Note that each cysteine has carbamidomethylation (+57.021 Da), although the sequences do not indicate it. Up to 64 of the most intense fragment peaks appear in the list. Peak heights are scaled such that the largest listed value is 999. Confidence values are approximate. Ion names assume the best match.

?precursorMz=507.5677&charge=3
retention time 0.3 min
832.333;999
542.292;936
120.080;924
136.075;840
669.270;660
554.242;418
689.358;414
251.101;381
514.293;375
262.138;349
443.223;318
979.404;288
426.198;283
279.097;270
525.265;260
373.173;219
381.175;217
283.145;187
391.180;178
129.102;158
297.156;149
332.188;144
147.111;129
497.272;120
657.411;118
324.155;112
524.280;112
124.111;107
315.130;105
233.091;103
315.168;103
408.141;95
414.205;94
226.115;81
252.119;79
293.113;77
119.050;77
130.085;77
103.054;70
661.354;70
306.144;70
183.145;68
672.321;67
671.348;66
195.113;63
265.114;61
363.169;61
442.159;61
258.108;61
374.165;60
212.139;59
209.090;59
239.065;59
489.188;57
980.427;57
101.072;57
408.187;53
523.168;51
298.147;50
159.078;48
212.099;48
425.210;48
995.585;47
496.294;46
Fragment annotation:
147.111  y_1 +K
262.138  y_2 +D
391.180  y_3 +E
554.242  y_4 +Y
669.270  y_5 +D
832.333  y_6 +Y
979.404  y_7 +F
315.168  b_3 +KGE
443.223  b_4 +Q
542.292  b_5 +V
689.358  b_6 +F
129.102  y_1-H2O
130.085  y_1-NH3
373.173  y_3-H2O
297.156  b_3-H2O
425.210  b_4-H2O
426.198  b_4-NH3
524.280  b_5-H2O
525.265  b_5-NH3
671.348  b_6-H2O
514.293  a_5
251.101  internal YD-CO
258.108  internal EQ
279.097  internal YD
293.113  internal YE
315.130  internal GEQ
408.141  internal DYE
442.159  internal YDY
523.168  internal DYED
101.072  Imm-Q
120.080  Imm-F
136.075  Imm-Y
Leading candidate: KGEQVFYDYEDK
Est. probability: 99%
Chemical formula: C69H97N15O24; Monoisotopic mass: 1519.6831 Da; Error: -1.2 ppm; Cleavages seen: 9 of 11; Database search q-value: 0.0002; Observed mass: 1519.681 Da; Order not fixed by the main ion series: K1-E3

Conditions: Protein digestion was performed with trypsin. Spectrometer: TripleTOF 5600.